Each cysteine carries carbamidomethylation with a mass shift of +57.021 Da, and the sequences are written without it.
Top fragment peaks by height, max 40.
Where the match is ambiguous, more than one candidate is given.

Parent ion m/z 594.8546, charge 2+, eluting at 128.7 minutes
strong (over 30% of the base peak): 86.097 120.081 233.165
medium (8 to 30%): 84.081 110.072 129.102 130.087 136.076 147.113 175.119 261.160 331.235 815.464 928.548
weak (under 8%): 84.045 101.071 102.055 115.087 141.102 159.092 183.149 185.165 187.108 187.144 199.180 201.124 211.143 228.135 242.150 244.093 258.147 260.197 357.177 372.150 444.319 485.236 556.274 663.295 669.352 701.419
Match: FLLNEQLALK - confident
PTMs: none
Calculated mass: 1187.6914 Da
Explained intensity: 79%
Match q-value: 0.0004
Source protein: SWI/SNF-related matrix-associated actin-dependent regulator of chromatin subfamily A containing DEAD/H box 1 homolog (smrd-1, G5EDG2)
Position in protein: 742-751
Organism: Caenorhabditis elegans
Measured neutral mass: 1187.695 Da
Order taken from the database: F1-L2, E5-Q6
Assigned peaks: 147.113 -> y1 | 260.197 -> y2 | 331.235 -> y3 | 444.319 -> y4 | 701.419 -> y6 | 815.464 -> y7 | 928.548 -> y8 | 261.160 -> b2 | 129.102 -> y1-H2O | 130.087 -> y1-NH3 | 233.165 -> a2 | 228.135 -> LN internal | 242.150 -> QL internal | 244.093 -> NE internal | 357.177 -> LNE internal | 372.150 -> NEQ internal | 485.236 -> LNEQ internal | 84.045 -> imm. E-H2O | 84.081 -> imm. K-NH3 | 86.097 -> imm. L/I | 101.071 -> imm. Q | 102.055 -> imm. E | 120.081 -> imm. F

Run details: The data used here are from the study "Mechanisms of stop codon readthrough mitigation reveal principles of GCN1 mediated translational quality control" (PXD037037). The study covers Caenorhabditis elegans and Homo sapiens. Protein cleavage by trypsin. Acquisition: HCD on Q Exactive HF.